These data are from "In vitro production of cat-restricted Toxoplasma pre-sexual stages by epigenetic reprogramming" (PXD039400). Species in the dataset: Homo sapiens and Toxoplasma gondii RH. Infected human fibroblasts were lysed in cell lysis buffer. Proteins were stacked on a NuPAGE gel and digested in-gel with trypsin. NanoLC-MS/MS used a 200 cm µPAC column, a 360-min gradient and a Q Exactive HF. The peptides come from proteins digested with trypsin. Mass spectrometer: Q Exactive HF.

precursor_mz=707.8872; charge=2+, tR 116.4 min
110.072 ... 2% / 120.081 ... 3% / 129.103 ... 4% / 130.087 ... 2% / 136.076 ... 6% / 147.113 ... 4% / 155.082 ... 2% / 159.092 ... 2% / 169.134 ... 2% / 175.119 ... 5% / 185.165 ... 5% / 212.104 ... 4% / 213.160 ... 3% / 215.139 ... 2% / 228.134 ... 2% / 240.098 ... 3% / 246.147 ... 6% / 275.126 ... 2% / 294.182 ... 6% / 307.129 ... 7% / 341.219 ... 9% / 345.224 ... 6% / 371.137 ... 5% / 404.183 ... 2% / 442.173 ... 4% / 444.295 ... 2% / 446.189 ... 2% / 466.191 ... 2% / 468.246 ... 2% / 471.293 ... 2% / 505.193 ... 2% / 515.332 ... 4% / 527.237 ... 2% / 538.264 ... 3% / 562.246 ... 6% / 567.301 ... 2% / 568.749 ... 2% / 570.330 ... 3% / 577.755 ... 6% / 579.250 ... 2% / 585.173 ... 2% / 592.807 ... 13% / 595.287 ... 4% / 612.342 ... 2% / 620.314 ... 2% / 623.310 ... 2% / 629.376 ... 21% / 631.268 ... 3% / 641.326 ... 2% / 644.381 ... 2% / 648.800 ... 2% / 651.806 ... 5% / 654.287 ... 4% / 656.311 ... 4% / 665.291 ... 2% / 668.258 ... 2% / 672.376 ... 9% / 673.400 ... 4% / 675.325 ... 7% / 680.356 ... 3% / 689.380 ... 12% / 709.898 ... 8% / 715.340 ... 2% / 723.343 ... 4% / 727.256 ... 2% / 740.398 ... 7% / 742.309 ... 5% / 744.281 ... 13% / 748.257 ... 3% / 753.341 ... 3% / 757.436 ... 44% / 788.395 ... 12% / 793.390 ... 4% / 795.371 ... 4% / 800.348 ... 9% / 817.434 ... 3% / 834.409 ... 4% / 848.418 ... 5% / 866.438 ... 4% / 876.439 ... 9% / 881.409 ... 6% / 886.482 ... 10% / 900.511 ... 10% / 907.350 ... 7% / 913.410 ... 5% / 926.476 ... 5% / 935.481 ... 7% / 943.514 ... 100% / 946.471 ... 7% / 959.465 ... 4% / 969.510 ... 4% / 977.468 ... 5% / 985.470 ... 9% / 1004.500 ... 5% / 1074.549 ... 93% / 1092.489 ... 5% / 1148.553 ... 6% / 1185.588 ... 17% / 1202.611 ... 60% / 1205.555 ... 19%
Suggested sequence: LVQMWQNAVVAR - confident, 99%
Mods: none
Precursor mass error: +3.4 ppm
Intensity explained: 49%
Protein: diacylglycerol kinase (ATP) (BN1205_074510, B6KBI3)
Observed mass: 1413.760 Da
Residues whose order the peaks leave open: L1-V2, V10-A11
Peak labels:
159.092: Imm-W
175.119: y1
185.165: a2
213.160: b2
228.134: internal-VQ
341.219: b3
345.224: y3
444.295: y4
446.189: internal-QMW
515.332: y5
612.342: y6-NH3
629.376: y6
757.436: y7
943.514: y8
1074.549: y9
1185.588: y10-NH3
1202.611: y10